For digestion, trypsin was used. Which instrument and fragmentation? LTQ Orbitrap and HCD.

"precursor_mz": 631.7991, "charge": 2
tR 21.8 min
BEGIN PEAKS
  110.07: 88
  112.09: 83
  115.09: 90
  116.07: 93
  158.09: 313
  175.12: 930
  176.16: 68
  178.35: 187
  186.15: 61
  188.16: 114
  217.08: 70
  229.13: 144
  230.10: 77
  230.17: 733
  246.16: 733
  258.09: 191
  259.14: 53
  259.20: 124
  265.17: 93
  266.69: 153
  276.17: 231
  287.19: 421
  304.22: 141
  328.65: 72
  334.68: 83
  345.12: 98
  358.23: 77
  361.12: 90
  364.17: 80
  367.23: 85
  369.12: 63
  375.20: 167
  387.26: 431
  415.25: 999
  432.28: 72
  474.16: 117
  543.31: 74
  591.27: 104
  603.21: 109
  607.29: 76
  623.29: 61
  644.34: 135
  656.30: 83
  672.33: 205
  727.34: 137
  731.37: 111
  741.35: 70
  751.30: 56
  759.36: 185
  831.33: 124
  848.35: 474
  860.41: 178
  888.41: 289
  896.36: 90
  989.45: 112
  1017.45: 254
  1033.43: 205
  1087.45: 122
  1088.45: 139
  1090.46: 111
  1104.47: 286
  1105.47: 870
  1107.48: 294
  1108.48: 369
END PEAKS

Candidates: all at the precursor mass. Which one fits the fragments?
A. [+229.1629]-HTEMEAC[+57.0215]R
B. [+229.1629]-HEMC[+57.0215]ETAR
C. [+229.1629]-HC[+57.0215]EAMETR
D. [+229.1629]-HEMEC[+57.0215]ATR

Pick C, [+229.1629]-HC[+57.0215]EAMETR.

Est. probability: 0.90
Peak assignments:
175.12,y1
230.17,cleaved tag
158.09,y1-NH3
276.17,y2
727.34,b4
896.36,y7
110.07,imm(H)
367.23,b1
112.09,imm(R-NH3)
656.30,b3
364.17,b4²⁺
607.29,y5
259.14,y2-NH3